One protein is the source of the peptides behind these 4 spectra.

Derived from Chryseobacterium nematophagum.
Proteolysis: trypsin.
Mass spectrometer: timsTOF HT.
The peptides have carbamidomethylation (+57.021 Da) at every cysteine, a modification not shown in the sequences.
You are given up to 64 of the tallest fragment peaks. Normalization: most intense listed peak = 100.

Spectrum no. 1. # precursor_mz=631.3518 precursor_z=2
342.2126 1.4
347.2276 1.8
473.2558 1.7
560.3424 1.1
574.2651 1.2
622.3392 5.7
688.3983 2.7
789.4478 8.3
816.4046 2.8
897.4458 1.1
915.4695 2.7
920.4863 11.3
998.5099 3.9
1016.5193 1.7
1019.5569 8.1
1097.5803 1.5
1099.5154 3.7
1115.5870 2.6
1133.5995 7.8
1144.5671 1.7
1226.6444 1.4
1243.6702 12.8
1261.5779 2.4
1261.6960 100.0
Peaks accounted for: b3 342.21, y3 347.23, b4 473.26, y5 560.34, p-H2O 2+ 622.34, y6 688.40, y7 789.45, b7 816.40, b8 915.47, y8 920.49, b9-H2O 998.51, b9 1016.52, y9 1019.56, b10-H2O 1097.58, b10 1115.59, y10 1133.60, p 1261.70
Possible peptides:
1. KNVMTQNVTVK (very high)

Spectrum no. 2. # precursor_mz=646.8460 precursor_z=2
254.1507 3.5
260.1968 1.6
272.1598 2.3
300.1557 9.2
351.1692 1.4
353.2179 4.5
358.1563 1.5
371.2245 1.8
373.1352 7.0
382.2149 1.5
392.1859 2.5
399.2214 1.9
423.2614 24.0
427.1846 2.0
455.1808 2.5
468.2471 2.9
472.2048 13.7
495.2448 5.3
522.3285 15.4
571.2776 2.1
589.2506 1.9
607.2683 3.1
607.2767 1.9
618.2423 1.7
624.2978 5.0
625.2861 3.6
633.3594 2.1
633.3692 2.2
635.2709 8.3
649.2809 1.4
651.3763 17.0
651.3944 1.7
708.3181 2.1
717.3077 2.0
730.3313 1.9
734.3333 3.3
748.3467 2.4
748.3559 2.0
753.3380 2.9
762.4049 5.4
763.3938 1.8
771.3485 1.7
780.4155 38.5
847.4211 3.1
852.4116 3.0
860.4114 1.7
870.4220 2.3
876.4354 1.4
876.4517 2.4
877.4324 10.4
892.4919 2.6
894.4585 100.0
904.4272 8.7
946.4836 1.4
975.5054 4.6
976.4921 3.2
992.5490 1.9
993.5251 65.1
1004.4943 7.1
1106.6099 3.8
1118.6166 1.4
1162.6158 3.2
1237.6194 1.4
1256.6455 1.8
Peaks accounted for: y2 260.20, a3 272.16, b3 300.16, int NQ[+0.9840]Q[+0.9840] 373.14, b4 399.22, y3 423.26, int VNQ[+0.9840]Q[+0.9840] 472.20, y4 522.33, b6-H2O 624.30, b6-NH3 625.29, y5 651.38, b7-H2O 753.34, y6-NH3 763.39, b7 771.35, y6 780.42, b8-H2O 852.41, b8 870.42, y7-NH3 877.43, y7 894.46, y8-NH3 976.49, y8 993.53, y9 1106.61
Possible peptides:
1. EGIVNQ[+0.9840]Q[+0.9840]VYLK (very high)

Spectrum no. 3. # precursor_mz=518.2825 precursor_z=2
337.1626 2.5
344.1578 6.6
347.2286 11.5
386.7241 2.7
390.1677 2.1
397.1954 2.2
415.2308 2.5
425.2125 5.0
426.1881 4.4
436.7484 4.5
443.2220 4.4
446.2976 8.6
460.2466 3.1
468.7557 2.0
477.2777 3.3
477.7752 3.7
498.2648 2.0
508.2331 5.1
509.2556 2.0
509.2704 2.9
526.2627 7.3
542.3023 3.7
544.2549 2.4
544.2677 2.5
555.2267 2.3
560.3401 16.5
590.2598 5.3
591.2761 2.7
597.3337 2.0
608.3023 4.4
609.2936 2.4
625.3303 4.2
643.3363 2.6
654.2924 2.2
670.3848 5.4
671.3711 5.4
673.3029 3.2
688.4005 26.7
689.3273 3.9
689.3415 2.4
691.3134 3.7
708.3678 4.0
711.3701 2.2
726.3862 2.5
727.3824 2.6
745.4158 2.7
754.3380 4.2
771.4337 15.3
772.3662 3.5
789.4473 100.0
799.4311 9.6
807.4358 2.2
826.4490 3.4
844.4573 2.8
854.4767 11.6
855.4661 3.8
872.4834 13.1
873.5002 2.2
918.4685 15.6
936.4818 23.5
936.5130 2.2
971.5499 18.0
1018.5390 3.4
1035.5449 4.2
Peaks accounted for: int TQN 344.16, y3 347.23, int TQNV 443.22, y4 446.30, p-H2O 2+ 509.27, b5-CH4SO 526.26, y5 560.34, b5 590.26, b6-CH4SO 625.33, y6-H2O 670.38, y6-NH3 671.37, y6 688.40, b6 689.33, y7-H2O 771.43, b7-H2O 772.37, y7 789.45, y8-CH4SO 872.48, y8-H2O 918.47, y8 936.48, p 1035.54
Possible peptides:
1. VM[+15.9949]TQNVTVK (very high)

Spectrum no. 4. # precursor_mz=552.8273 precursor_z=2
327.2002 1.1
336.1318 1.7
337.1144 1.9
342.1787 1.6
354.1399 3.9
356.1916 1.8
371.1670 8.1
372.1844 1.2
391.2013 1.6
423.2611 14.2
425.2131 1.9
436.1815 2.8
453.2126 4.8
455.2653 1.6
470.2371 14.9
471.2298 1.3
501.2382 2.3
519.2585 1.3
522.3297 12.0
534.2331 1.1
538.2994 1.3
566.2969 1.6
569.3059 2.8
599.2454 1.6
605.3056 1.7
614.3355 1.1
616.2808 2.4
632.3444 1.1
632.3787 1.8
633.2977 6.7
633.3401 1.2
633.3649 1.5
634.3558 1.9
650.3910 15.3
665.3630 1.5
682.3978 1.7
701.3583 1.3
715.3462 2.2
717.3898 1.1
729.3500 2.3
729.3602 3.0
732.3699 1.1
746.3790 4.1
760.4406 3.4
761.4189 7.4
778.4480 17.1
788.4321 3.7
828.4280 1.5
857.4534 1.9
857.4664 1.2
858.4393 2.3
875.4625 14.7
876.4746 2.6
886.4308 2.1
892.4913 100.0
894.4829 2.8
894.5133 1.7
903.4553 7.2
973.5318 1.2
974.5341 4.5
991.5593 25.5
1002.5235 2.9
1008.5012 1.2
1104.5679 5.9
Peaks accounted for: b3 327.20, int VNQ 342.18, int QQV 356.19, int NQQ 371.17, int QVY 391.20, y3 423.26, b4 455.27, int VNQQ 470.24, int QQVY 519.26, y4 522.33, b5-NH3 566.30, y5-NH3 633.36, y5 650.39, b6-NH3 665.36, y6-NH3 761.42, y6 778.45, b7-NH3 828.43, y7-NH3 875.46, y7 892.49, y8-NH3 974.53, y8 991.56
Possible peptides:
1. IVNQQVYLK (very high)

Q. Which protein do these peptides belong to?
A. T9SS C-terminal target domain-containing protein (D1632_00030, A0A3M7LGI3).

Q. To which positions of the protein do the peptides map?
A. KNVMTQNVTVK (339-349), VMTQNVTVK (341-349), EGIVNQQVYLK (350-360), IVNQQVYLK (352-360).

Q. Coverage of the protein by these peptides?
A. 22 of the 388 residues, or 6%.